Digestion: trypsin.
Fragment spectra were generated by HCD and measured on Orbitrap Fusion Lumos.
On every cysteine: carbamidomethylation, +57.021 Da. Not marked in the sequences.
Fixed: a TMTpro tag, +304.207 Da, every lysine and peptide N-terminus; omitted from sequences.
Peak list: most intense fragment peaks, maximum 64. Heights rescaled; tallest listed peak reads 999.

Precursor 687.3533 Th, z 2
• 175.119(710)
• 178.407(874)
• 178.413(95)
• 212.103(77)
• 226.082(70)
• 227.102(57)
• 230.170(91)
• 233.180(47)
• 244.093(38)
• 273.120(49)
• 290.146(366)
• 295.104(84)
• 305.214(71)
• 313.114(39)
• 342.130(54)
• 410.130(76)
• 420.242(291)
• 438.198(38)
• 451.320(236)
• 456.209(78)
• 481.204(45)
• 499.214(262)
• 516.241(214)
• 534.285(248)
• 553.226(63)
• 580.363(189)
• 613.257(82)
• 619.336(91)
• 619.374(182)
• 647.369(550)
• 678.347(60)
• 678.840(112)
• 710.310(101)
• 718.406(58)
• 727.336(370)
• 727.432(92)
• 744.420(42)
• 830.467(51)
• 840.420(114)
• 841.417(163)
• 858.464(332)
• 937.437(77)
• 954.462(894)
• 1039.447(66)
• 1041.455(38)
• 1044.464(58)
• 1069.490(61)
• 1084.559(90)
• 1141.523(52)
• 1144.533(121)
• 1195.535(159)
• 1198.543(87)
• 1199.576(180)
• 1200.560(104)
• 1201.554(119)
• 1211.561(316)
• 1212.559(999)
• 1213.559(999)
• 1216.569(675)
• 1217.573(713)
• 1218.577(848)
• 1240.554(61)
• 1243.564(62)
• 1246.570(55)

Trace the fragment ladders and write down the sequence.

The 2+ precursor ion, m/z 687.3533, has neutral mass 1372.692 Da.

y ions, from the C-terminus, starting at water plus a proton (19.018):
y1 175.119: +156.101 = R
y2 290.146: +115.027 = D
y4 516.241: +226.095 = maybe E + P; order not shown
y6 727.336: +211.095 = maybe N + P; order not shown
y7 840.420: +113.084 = L/I
y8 954.462: +114.042 = N
The last y ion falls 419.24 short of MH+, which corresponds to D with the terminal +304.21

b series | from N-terminus | start H+ (1.007):
b1 420.242: +419.235 = D with the terminal +304.21
b2 534.285: +114.043 = N
b3 647.369: +113.084 = L/I
b4 744.420: +97.051 = P
b5 858.464: +114.044 = N
b7 1084.559: +226.095 = maybe E + P; order not shown
b8 1199.576: +115.017 = D
Delta (MH+ - H2O - last b): 156.11 = R

So far the sequence reads DNLPN<gap 226.095>DR, with masses in place of the unread parts. Each L may be isoleucine.

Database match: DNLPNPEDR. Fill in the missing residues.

- PE: calculated 226.095, observed 226.095
Total: 1372.691 Da calculated, 1372.692 Da from the precursor.

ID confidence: 99%
Peak assignments: 175.12 = y1; 290.15 = y2; 516.24 = y4; 727.34 = y6; 840.42 = y7; 954.46 = y8; 420.24 = b1; 534.29 = b2; 647.37 = b3; 744.42 = b4; 858.46 = b5; 1084.56 = b7; 1199.58 = b8; 273.12 = y2-NH3; 499.21 = y4-NH3; 613.26 = y5-NH3; 710.31 = y6-NH3; 937.44 = y8-NH3; 619.37 = a3; 830.47 = a5; 678.35 = precursor-H2O 2+; 678.84 = precursor-NH3 2+; 342.13 = PED internal; 438.20 = PNPE internal; 553.23 = PNPED internal; 305.21 = cleaved tag